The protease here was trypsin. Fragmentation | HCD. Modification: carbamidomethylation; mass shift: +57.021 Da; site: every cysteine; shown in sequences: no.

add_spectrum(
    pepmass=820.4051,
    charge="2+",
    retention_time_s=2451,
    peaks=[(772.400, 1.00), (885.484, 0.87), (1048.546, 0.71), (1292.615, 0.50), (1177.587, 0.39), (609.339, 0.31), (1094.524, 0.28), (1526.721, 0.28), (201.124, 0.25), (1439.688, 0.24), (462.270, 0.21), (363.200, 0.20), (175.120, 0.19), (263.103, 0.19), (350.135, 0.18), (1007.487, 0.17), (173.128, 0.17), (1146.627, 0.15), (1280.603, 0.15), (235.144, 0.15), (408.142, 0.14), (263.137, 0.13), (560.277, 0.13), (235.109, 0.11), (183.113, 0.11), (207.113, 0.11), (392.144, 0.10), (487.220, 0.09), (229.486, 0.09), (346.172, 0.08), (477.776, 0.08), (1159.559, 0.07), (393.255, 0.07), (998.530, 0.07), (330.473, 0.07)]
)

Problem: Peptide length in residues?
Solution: Number of residues: 13.

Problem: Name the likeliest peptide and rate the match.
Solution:
* LSFDEYIYFVSTR | 0.99

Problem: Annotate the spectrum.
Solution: 772.400 (y6+) | 885.484 (y7+) | 1048.546 (y8+) | 1292.615 (y10+) | 1177.587 (y9+) | 609.339 (y5+) | 1526.721 (y12+) | 201.124 (b2+) | 1439.688 (y11+) | 462.270 (y4+) | 363.200 (y3+) | 175.120 (y1+) | 263.103 (FD internal) | 350.135 (SFD internal) | 173.128 (a2+) | 408.142 (DEY internal) | 235.109 (SF internal) | 183.113 (b2-H2O+) | 207.113 (SF-CO internal) | 392.144 (FDE internal) | 346.172 (y3-NH3+)

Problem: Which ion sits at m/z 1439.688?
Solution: m/z 1439.688 corresponds to y11+, i.e. the last 11 residues (FDEYIYFVSTR), charge 1+.

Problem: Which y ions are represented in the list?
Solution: y1, y3, y4, y5, y6, y7, y8, y9, y10, y11 and y12.

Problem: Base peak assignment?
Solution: You are looking at y6+ at m/z 772.400, which corresponds to the last 6 residues (YFVSTR), charge 1+.

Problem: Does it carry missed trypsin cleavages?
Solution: Zero missed sites.